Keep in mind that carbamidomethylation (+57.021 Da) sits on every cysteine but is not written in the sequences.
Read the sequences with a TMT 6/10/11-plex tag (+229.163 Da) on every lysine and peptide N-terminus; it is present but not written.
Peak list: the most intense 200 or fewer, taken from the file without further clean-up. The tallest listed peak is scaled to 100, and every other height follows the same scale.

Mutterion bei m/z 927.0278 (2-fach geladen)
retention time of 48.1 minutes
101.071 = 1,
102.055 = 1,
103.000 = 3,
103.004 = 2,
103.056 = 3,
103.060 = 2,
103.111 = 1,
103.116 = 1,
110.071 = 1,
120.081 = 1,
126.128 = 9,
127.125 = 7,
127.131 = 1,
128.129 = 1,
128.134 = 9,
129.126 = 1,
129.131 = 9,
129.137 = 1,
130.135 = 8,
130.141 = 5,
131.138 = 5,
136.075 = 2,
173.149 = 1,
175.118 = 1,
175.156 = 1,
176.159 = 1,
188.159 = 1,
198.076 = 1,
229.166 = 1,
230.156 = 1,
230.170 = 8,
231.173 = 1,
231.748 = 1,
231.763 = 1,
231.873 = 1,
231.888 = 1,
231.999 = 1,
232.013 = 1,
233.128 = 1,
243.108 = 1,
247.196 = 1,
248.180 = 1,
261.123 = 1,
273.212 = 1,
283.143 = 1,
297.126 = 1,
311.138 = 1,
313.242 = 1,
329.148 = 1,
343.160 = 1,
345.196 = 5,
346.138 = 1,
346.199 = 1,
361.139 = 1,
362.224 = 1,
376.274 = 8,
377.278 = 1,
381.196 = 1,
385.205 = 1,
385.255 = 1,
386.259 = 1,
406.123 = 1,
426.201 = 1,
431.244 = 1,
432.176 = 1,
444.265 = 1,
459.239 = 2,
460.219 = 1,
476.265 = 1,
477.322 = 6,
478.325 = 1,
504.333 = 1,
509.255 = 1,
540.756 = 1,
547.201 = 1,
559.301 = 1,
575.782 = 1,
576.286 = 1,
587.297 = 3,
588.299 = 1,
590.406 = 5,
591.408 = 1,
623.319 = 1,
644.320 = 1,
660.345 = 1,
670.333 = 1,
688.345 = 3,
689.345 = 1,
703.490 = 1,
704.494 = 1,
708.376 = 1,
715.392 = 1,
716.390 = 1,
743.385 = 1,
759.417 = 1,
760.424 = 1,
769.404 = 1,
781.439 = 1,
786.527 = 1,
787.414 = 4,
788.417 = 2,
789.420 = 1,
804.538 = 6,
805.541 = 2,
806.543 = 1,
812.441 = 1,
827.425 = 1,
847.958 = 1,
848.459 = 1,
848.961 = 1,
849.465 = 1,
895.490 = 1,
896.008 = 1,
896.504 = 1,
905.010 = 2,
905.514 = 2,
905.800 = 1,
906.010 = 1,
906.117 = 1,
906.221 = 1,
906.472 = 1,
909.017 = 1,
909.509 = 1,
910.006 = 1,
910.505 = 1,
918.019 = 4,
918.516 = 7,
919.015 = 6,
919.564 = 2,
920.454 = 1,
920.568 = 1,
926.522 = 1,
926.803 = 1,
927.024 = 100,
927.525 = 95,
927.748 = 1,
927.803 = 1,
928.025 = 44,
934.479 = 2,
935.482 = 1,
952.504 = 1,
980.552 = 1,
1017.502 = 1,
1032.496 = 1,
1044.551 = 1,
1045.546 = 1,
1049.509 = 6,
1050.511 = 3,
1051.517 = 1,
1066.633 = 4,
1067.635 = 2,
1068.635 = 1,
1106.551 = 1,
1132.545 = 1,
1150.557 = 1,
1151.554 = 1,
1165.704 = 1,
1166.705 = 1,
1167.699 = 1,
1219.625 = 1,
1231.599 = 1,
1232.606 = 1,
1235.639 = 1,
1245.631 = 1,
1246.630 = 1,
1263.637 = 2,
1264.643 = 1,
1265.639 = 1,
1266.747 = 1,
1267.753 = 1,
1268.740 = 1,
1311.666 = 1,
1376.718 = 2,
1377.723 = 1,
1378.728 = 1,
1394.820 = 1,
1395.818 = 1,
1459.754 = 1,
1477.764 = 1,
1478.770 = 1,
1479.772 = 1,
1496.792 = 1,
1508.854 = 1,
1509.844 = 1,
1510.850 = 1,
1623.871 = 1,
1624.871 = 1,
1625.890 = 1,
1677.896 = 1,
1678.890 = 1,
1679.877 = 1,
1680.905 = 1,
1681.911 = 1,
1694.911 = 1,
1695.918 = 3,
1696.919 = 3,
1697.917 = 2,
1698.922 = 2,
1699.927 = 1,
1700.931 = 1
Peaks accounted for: [(101.071, "Imm-Q"), (120.081, "Imm-F"), (126.128, "reporter ion"), (127.125, "reporter ion"), (127.131, "reporter ion"), (128.129, "reporter ion"), (128.134, "reporter ion"), (129.126, "reporter ion"), (129.131, "reporter ion"), (129.137, "reporter ion"), (130.135, "reporter ion"), (130.141, "reporter ion"), (131.138, "reporter ion"), (230.170, "cleaved tag"), (231.173, "cleaved tag isotope"), (243.108, "int(NQ)"), (345.196, "b1"), (346.199, "b1 isotope"), (376.274, "y1"), (377.278, "y1 isotope"), (431.244, "a2"), (459.239, "b2"), (477.322, "y2"), (478.325, "y2 isotope"), (559.301, "a3"), (587.297, "b3"), (588.299, "b3 isotope"), (590.406, "y3"), (591.408, "y3 isotope"), (660.345, "a4"), (670.333, "b4-18"), (688.345, "b4"), (689.345, "b4 isotope"), (703.490, "y4"), (704.494, "y4 isotope"), (759.417, "a5"), (760.424, "a5 isotope"), (769.404, "b5-18"), (786.527, "y5-18"), (787.414, "b5"), (788.417, "b5 isotope"), (789.420, "b5 2nd isotope"), (804.538, "y5"), (805.541, "y5 isotope"), (806.543, "y5 2nd isotope"), (918.019, "precursor-18^2"), (918.516, "precursor-17^2"), (919.015, "precursor-17^2 isotope"), (919.564, "y6"), (920.568, "y6 isotope"), (927.024, "precursor^2"), (927.525, "precursor^2 isotope"), (928.025, "precursor^2 2nd isotope"), (934.479, "b6"), (935.482, "b6 isotope"), (1049.509, "b7"), (1050.511, "b7 isotope"), (1051.517, "b7 2nd isotope"), (1066.633, "y7"), (1067.635, "y7 isotope"), (1068.635, "y7 2nd isotope"), (1132.545, "b8-18"), (1150.557, "b8"), (1151.554, "b8 isotope"), (1165.704, "y8"), (1166.705, "y8 isotope"), (1167.699, "y8 2nd isotope"), (1235.639, "a9"), (1245.631, "b9-18"), (1246.630, "b9-18 isotope"), (1263.637, "b9"), (1264.643, "b9 isotope"), (1265.639, "b9 2nd isotope"), (1266.747, "y9"), (1267.753, "y9 isotope"), (1376.718, "b10"), (1377.723, "b10 isotope"), (1378.728, "b10 2nd isotope"), (1459.754, "b11-18"), (1477.764, "b11"), (1478.770, "b11 isotope"), (1479.772, "b11 2nd isotope"), (1508.854, "y11")]
Candidates, best first:
1) DNQTVFDTILTK	99%
Monoisotopic mass: 1852.0348 Da | Error: +3.4 ppm | Cleavages seen: 11 of 11 | Order not fixed by the main ion series: none

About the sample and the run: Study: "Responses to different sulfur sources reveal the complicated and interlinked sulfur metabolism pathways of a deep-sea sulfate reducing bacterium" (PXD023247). Biological source: Oceanidesulfovibrio marinus. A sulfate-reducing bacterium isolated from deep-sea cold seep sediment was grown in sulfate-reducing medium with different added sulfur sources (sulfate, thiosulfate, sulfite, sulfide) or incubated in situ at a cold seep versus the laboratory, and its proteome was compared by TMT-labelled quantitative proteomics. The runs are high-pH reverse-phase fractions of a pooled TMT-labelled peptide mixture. Experimental condition: run type: fraction series; strain: CS1; material: cells. The protease used was trypsin. Data were collected with HCD fragmentation on Q Exactive Plus.